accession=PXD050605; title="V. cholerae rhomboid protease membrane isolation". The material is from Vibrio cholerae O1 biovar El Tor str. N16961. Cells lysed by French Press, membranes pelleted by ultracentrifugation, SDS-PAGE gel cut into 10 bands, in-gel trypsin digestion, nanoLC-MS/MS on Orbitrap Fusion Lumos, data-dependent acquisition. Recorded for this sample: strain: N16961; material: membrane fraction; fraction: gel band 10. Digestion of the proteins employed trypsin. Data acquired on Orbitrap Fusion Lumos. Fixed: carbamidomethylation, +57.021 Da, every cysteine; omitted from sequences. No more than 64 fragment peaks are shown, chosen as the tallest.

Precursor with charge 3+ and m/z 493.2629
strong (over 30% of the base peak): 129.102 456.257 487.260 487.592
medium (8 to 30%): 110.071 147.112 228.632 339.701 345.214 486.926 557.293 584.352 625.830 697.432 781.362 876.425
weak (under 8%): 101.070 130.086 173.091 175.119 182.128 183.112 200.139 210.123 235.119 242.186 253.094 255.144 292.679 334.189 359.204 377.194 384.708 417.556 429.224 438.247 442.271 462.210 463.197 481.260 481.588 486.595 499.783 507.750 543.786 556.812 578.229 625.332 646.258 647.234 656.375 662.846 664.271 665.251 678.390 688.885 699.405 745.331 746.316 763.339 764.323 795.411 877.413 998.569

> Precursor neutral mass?
The value is 1476.767 Da, the product of (m/z − 1.00728) and 3.

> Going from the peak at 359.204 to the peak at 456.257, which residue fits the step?
Measured gap 97.053 versus residue mass 97.053: a match to proline (P).

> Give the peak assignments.
101.070 [a1], 110.071 [Imm-H], 175.119 [y1], 200.139 [a2], 210.123 [b2-H2O], 228.632 [y4(2+)], 242.186 [internal LK], 253.094 [internal HD], 255.144 [y2-NH3], 292.679 [y5(2+)], 359.204 [y3], 417.556 [y11(3+)], 438.247 [y4-H2O], 442.271 [y8(2+)], 456.257 [y4], 462.210 [b4-H2O], 463.197 [b4-NH3], 487.260 [p-H2O(3+)], 487.592 [p-NH3(3+)], 499.783 [y9(2+)], 557.293 [y10(2+)], 578.229 [b5-NH3], 584.352 [y5], 625.830 [y11(2+)], 664.271 [b6-H2O], 665.251 [b6-NH3], 697.432 [y6], 763.339 [b7-H2O], 764.323 [b7-NH3], 876.425 [b8-H2O], 877.413 [b8-NH3], 998.569 [y9]

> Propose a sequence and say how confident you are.
- QVHDN[Deamidated]SVLKPSPR (confident, 99%)